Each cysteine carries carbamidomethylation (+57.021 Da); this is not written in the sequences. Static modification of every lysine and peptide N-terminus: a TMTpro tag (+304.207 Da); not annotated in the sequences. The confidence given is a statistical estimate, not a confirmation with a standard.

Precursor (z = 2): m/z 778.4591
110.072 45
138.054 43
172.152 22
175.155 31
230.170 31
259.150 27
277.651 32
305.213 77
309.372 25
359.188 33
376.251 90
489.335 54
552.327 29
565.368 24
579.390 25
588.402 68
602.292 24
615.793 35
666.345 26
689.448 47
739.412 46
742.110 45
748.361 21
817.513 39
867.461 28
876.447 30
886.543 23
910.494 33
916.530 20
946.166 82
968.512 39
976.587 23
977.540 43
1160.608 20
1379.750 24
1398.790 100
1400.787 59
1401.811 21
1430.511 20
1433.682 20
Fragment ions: 739.412 [y3] | 867.461 [y4] | 968.512 [y5] | 376.251 [b1] | 489.335 [b2] | 588.402 [b3] | 689.448 [b4] | 817.513 [b5] | 977.540 [b6] | 305.213 [tag ion]
Best match: ALVTQCQK
P(correct): 99%
Monoisotopic mass: 1554.9049 Da; Backbone bonds with an ion: 6 of 7; Species: Homo sapiens; Cleavage: one end was not made by the enzyme; Stretches of unproven order: Q7-K8

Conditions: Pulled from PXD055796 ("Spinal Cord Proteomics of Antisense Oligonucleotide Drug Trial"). Origin (species): Homo sapiens. Conditions of this sample: run type: fraction series; material: spinal cord tissue; extract: high-pH reversed-phase peptide fraction; fraction: 23. The digest was prepared with trypsin. Spectra from Orbitrap Astral, fragmentation method HCD.